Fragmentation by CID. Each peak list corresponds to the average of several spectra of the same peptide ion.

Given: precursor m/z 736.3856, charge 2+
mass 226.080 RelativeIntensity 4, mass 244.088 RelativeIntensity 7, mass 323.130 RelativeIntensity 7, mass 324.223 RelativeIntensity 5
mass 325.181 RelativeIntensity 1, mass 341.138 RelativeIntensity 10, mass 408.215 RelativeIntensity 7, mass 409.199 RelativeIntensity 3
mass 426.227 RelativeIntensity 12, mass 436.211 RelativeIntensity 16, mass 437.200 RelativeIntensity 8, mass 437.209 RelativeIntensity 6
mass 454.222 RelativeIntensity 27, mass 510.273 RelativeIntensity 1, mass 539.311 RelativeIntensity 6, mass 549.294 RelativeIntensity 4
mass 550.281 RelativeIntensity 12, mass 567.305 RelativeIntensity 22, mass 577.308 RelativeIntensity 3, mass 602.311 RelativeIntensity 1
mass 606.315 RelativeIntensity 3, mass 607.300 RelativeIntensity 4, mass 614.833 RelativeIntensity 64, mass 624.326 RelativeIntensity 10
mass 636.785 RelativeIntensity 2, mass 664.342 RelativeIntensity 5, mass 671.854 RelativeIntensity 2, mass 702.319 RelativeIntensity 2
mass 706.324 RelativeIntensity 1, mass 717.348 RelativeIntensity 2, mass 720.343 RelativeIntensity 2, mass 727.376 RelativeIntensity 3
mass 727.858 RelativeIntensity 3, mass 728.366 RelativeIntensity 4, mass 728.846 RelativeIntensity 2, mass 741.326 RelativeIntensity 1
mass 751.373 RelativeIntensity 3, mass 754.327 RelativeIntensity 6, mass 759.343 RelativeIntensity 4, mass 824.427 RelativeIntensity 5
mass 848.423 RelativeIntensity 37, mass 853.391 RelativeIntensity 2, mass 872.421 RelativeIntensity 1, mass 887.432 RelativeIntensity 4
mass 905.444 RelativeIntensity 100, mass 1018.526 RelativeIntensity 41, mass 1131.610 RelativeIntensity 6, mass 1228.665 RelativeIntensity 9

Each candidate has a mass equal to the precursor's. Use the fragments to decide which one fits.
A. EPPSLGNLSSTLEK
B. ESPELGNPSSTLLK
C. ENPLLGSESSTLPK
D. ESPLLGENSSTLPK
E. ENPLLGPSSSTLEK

Select E (ENPLLGPSSSTLEK).

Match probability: 99%
Peak assignments: b2-H2O+ = 226.080 | b2+ = 244.088 | b3-H2O+ = 323.130 | internal-PLL = 324.223 | internal-NPL = 325.181 | b3+ = 341.138 | a4+ = 426.227 | b4-H2O+ = 436.211 | b4-NH3+ = 437.200 | b4-H2O+ isotope = 437.209 | b4+ = 454.222 | a5+ = 539.311 | b5-H2O+ = 549.294 | b5-NH3+ = 550.281 | b5+ = 567.305 | y5+ = 577.308 | b6-H2O+ = 606.315 | b6-NH3+ = 607.300 | y12++ = 614.833 | b6+ = 624.326 | y6+ = 664.342 | y13++ = 671.854 | precursor-H2O++ = 727.376 | precursor-NH3++ = 727.858 | precursor-NH3++ isotope = 728.366 | y7+ = 751.373 | y8+ = 848.423 | y9-H2O+ = 887.432 | y9+ = 905.444 | y10+ = 1018.526 | y11+ = 1131.610 | y12+ = 1228.665